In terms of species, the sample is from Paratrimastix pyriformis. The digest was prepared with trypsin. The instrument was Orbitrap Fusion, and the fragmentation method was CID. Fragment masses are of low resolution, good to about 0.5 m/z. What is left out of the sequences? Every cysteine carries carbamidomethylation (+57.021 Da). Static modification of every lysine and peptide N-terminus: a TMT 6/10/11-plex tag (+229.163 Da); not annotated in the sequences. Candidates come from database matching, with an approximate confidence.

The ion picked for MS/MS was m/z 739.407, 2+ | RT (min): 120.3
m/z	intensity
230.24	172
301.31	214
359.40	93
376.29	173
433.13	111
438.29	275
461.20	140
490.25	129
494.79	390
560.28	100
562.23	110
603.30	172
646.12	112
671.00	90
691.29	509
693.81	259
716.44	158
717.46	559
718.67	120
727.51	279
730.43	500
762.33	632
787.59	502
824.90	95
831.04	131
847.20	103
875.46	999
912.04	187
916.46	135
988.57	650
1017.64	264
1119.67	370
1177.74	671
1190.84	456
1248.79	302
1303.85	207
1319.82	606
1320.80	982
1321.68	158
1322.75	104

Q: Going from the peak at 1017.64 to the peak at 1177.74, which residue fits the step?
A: Subtraction gives 160.10, which matches the residue mass of cysteine (C) with carbamidomethylation (160.03).

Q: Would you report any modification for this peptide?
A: No modification to report.

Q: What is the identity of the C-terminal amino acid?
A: R = arginine.

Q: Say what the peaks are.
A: 359.40 y3 | 490.25 y4 | 603.30 y5 | 716.44 y6 | 787.59 y7 | 916.46 y8 | 1017.64 y9 | 1177.74 y10 | 301.31 b1 | 461.20 b2 | 562.23 b3 | 691.29 b4 | 762.33 b5 | 875.46 b6 | 988.57 b7 | 1119.67 b8 | 1190.84 b9 | 1303.85 b10 | 433.13 a2 | 730.43 p-H2O++

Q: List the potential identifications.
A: ACTEAILMALR (secure, 99%)